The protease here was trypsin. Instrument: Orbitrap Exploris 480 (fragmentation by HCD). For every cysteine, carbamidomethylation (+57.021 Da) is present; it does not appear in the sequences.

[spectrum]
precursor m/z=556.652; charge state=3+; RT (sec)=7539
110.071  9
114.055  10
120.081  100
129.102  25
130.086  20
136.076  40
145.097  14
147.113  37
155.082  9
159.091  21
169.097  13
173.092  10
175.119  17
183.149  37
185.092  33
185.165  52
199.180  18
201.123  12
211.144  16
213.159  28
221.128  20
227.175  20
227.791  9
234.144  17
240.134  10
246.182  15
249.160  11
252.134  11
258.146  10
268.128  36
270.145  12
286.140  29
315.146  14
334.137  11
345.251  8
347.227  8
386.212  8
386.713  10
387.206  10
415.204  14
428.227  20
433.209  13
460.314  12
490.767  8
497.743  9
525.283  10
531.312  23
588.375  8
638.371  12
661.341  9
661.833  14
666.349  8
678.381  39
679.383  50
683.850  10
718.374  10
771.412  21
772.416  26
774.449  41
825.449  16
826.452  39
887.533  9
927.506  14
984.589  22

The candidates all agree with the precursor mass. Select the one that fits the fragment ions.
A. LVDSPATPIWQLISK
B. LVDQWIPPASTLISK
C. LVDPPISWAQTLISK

Answer: A

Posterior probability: 99%
Annotated peaks: 147.113 = y1 | 234.144 = y2 | 347.227 = y3 | 460.314 = y4 | 588.375 = y5 | 774.449 = y6 | 887.533 = y7 | 984.589 = y8 | 213.159 = b2 | 129.102 = y1-H2O | 130.086 = y1-NH3 | 666.349 = b7-H2O | 185.165 = a2 | 252.134 = PAT-H2O internal | 270.145 = PAT internal | 428.227 = IWQ internal | 525.283 = PIWQ internal | 159.091 = W immonium